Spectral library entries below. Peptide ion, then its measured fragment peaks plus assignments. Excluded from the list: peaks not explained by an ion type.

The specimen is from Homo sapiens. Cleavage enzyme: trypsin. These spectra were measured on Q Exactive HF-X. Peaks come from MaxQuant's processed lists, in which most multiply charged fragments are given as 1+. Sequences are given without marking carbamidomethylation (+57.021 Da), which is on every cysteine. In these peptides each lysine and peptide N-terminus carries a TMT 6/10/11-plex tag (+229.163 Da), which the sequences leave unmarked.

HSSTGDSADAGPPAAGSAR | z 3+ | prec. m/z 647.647
159.077 137 int TG
175.120 148 y1
230.171 304 intact tag
315.172 181 y7++
407.699 232 b6++
442.210 349 b7-H2O++
451.215 175 b7++
454.261 105 b2
461.245 112 y5
477.729 214 b8-H2O++
541.294 142 b3
544.246 100 b9++
629.338 854 y7
726.390 999 y8
783.411 267 y9
814.391 188 b6
969.476 120 y11
Reliability: very strong, 99%

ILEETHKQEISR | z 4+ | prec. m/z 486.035
101.071 34 Q immonium
102.055 162 E immonium
110.072 739 H immonium
112.087 34 R-NH3 immonium
158.093 57 y1-NH3
175.119 184 y1
230.171 999 intact tag
239.114 35 int TH
245.125 59 y2-NH3
262.152 56 y2
315.260 107 a1
343.255 317 b1
375.236 84 y3
456.339 251 b2
495.302 190 y6++
504.279 78 y4
557.388 48 a3
585.383 322 b3
632.338 188 y5
686.431 74 a4
714.426 250 b4
787.478 49 a5
797.463 76 b5-H2O
815.477 61 b5
1109.630 50 y7-NH3
1126.656 221 y7
1227.701 44 y8
1309.791 41 b7
1338.737 49 y9-H2O
1356.745 63 y9
Reliability: very strong, 99%

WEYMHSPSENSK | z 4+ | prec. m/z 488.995
102.055 49 E immonium
110.071 355 H immonium
136.076 104 Y immonium
159.092 27 W immonium
230.171 999 intact tag
376.277 975 y1
416.251 28 b1
463.309 61 y2
545.293 124 b2
708.357 118 b3
839.398 104 b4
1063.489 27 b6
Reliability: very strong, 99%

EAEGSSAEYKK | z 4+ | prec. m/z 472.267
102.055 256 E immonium
136.076 195 Y immonium
159.077 49 int SA
173.093 41 int AE-CO
201.087 36 int AE
230.171 999 intact tag
331.218 77 a1
359.214 328 b1
376.277 394 y1
402.256 98 a2
412.240 40 b2-H2O
430.251 501 b2
531.299 96 a3
559.294 359 b3
616.316 341 b4
675.353 75 a5
685.337 157 b5-H2O
703.348 103 b5
733.535 294 y2
772.370 141 b6-H2O
790.381 51 b6
896.599 745 y3
1007.629 147 y4-H2O
1025.642 708 y4
1096.679 389 y5
1183.711 258 y6
Reliability: very strong, 99%

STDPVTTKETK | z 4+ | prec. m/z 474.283
102.055 61 E immonium
230.171 999 intact tag
317.203 59 b1
376.277 222 y1
400.241 40 b2-H2O
418.251 75 b2
459.314 38 y2-H2O
477.325 98 y2
533.278 920 b3
588.359 43 y3-H2O
606.369 109 y3
630.331 295 b4
963.626 125 y4
1064.675 187 y5
1165.723 682 y6
Reliability: very strong, 99%